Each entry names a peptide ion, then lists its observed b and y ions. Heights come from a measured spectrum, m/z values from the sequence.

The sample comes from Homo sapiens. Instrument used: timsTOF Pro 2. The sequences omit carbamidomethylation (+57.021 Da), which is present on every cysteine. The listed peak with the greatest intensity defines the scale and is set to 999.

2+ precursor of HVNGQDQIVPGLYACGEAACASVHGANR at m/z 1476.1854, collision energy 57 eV
554.2794 718 y5
651.2845 740 b6
892.4272 999 b8
971.4476 518 y9
991.4955 511 b9
1042.4847 503 y10
1113.5219 192 y11

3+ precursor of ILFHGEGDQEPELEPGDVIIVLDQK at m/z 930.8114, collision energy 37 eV
503.2824 335 y4
511.3027 208 b4
563.7618 516 b10(2+)
568.3242 268 b5
598.8479 999 y11(2+)
602.3508 261 y5
612.2882 353 b11(2+)
676.8095 653 b12(2+)
697.3668 321 b6
715.4349 417 y6
719.9113 646 y13(2+)
733.3515 184 b13(2+)
754.3882 487 b7
797.8728 431 b14(2+)
828.5189 176 y7
832.9589 664 y15(2+)
869.4152 244 b8
874.9099 614 b16(2+)
932.4234 808 b17(2+)
997.4738 113 b9
1038.4996 371 b19(2+)
1095.0416 215 b20(2+)
1126.5164 547 b10
1144.5759 438 b21(2+)
1196.6885 427 y11
1594.7384 293 b14

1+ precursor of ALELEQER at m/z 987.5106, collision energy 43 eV
427.2551 836 b4
432.2201 560 y3
561.2627 866 y4
674.3468 999 y5
684.3563 907 b6
813.3989 724 b7

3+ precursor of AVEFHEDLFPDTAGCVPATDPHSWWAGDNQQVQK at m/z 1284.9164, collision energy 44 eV
744.3999 618 y6
828.3522 525 b7
840.8975 920 y14(2+)
916.4483 460 y8
941.4363 518 b8
987.4854 999 y9
1032.9797 568 y18(2+)
1088.5048 309 b9
1300.5845 798 b11
1456.6565 848 y26(2+)

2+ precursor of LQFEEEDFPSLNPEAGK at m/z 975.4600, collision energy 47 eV
404.2140 666 y4
501.2668 431 y5
518.2609 999 b4
615.3097 803 y6
647.3035 692 b5
728.3937 607 y7
815.4258 470 y8
891.3730 738 b7
912.4785 993 y9
1038.4415 65 b8
1059.5470 536 y10
1174.5739 366 y11
1222.5262 287 b10
1561.7017 725 y14